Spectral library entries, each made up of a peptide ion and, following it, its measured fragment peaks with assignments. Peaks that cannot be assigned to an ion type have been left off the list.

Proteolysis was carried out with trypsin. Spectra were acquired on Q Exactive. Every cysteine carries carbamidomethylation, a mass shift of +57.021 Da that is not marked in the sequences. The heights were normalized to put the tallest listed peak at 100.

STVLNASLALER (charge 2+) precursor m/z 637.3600
(161.092 5) "a(2)"
(171.077 10) "b(2)-18"
(173.129 3) "int(TV-28)"
(175.119 15) "y(1)"
(183.113 2) "int(TV-18)"
(185.129 2) "int(LA)"
(185.165 8) "int(VL-28)"
(186.088 2) "int(NA)"
(189.087 11) "b(2)"
(201.124 4) "int(TV)"
(213.160 4) "int(VL)"
(225.123 3) "int(LE-18)"
(228.135 4) "int(LN)"
(243.134 2) "int(LE)"
(270.145 39) "b(3)-18"
(272.161 2) "int(ASL)"
(287.136 1) "y(2)-17"
(288.156 11) "b(3)"
(299.172 2) "int(LNA)"
(304.162 3) "y(2)"
(327.203 2) "int(VLN)"
(400.220 2) "y(3)-17"
(417.246 4) "y(3)"
(471.258 2) "y(4)-17"
(488.284 13) "y(4)"
(498.258 2) "b(5)-17"
(601.367 13) "y(5)"
(688.400 41) "y(6)"
(741.427 2) "y(7)-18"
(759.436 44) "y(7)"
(856.455 10) "y(8)-17"
(873.480 100) "y(8)"
(969.538 9) "y(9)-17"
(986.565 68) "y(9)"
(1085.632 13) "y(10)"
Probability correct: 99%

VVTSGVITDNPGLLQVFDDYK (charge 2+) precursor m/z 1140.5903
(101.071 6) "immonium Q"
(120.081 9) "immonium F"
(129.102 12) "y(1)-18"
(147.112 12) "y(1)"
(171.149 37) "a(2)"
(199.144 35) "b(2)"
(201.123 10) "int(VT)"
(228.097 25) "int(TSG-18)"
(242.149 8) "int(LQ)"
(244.128 26) "int(SGV)"
(246.108 10) "int(TSG)"
(268.163 11) "int(PGL)"
(300.190 7) "b(3)"
(310.175 34) "y(2)"
(345.176 42) "int(VTSG)"
(378.128 22) "int(FDD)"
(381.248 17) "int(PGLL)"
(416.250 12) "a(5)"
(425.202 9) "y(3)"
(426.231 30) "b(5)-18"
(444.244 69) "b(5)"
(509.306 14) "int(PGLLQ)"
(525.301 9) "b(6)-18"
(540.226 13) "y(4)"
(543.314 12) "b(6)"
(687.298 58) "y(5)"
(786.368 30) "y(6)"
(896.410 12) "y(7)-18"
(914.417 10) "y(7)"
(1027.509 17) "y(8)"
(1294.664 100) "y(11)"
(1408.701 10) "y(12)"
Probability correct: 99%

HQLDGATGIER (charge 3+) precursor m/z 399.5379
(101.070 7) "immonium Q"
(102.055 8) "immonium E"
(110.071 100) "immonium H"
(129.066 3) "int(GA)"
(141.065 2) "int(TG-18)"
(143.117 20) "int(GI-28)"
(158.092 9) "y(1)-17"
(159.076 3) "int(TG)"
(171.112 5) "int(GI)"
(175.118 53) "y(1)"
(249.097 18) "b(2)-17"
(266.124 40) "b(2)"
(286.150 3) "y(2)-18"
(287.134 13) "y(2)-17"
(304.160 48) "y(2)"
(343.187 3) "y(7)-18^2"
(361.198 11) "b(3)-18"
(379.208 5) "b(3)"
(417.245 23) "y(3)"
(474.267 87) "y(4)"
(494.230 7) "b(4)"
(551.254 30) "b(5)"
(575.313 29) "y(5)"
(594.299 5) "a(6)"
(622.294 8) "b(6)"
(685.361 11) "y(7)-18"
(800.383 4) "y(8)-18"
Probability correct: 99%